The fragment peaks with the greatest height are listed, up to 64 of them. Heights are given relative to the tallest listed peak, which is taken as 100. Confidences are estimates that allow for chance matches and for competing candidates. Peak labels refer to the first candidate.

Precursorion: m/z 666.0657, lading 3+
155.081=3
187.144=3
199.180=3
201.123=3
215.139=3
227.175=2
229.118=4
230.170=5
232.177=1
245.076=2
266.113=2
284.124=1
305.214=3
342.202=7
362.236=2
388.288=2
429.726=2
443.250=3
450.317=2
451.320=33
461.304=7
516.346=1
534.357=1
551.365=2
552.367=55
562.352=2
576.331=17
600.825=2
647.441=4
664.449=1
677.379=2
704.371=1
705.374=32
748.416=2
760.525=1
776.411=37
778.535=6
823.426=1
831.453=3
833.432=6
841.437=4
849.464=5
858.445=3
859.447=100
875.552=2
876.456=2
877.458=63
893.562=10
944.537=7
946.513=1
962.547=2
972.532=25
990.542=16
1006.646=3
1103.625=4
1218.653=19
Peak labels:
451.320,y1 +K(+304.21)
552.367,y2 +T
778.535,y4 +IL
893.562,y5 +D
1006.646,y6 +I
362.236,b1 +(+304.21)-G
461.304,b2 +V
576.331,b3 +D
705.374,b4 +E
776.411,b5 +A
877.458,b6 +T
990.542,b7 +I
1103.625,b8 +I
1218.653,b9 +D
534.357,y2-H2O
647.441,y3-H2O
760.525,y4-H2O
875.552,y5-H2O
551.365,y7-H2O 2+
859.447,b6-H2O
972.532,b7-H2O
677.379,a4
748.416,a5
849.464,a6
962.547,a7
187.144,internal TI-CO
199.180,internal II-CO
201.123,internal ID-CO
215.139,internal TI
227.175,internal II
229.118,internal ID
245.076,internal DE
342.202,internal IID
443.250,internal TIID
305.214,tag ion
Leading candidate: (+304.21)-GVDEATIIDILTK(+304.21)
Reliability: 99%
Protein: Annexin A1 (Anxa1, P10107); Residues: 59-71; Residues whose order the peaks leave open: none

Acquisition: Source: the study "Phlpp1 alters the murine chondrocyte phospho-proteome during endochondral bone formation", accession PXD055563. Taxon: Mus musculus. The sample: material: chondrocytes; extract: total protein (unenriched); fraction: 07. Digestion of the proteins employed trypsin. Mass spectrometer: Orbitrap Fusion Lumos.